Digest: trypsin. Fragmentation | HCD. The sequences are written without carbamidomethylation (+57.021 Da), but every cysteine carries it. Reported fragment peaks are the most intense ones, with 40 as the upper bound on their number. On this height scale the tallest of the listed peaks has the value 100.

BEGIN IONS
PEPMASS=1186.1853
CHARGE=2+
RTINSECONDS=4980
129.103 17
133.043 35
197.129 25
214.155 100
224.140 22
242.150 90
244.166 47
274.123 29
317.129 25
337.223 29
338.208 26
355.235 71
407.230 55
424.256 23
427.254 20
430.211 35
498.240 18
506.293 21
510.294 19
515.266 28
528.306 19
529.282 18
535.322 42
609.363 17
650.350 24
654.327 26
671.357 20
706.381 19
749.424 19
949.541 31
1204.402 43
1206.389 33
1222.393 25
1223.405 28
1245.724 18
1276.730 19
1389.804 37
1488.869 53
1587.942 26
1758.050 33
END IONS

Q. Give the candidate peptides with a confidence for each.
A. QILCVGLVVLDVISLVDKYPK (prob. 0.99)

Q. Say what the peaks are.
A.
244.166: y2
407.230: y3
535.322: y4
650.350: y5
749.424: y6
949.541: y8
1276.730: y11
1389.804: y12
1488.869: y13
1587.942: y14
1758.050: y16
242.150: b2
355.235: b3
515.266: b4
671.357: b6
129.103: y1-H2O
224.140: b2-H2O
337.223: b3-H2O
338.208: b3-NH3
498.240: b4-NH3
654.327: b6-NH3
214.155: a2
274.123: internal-LC
317.129: internal-CVG
427.254: internal-VVLD
430.211: internal-LCVG
133.043: immonium C(cam)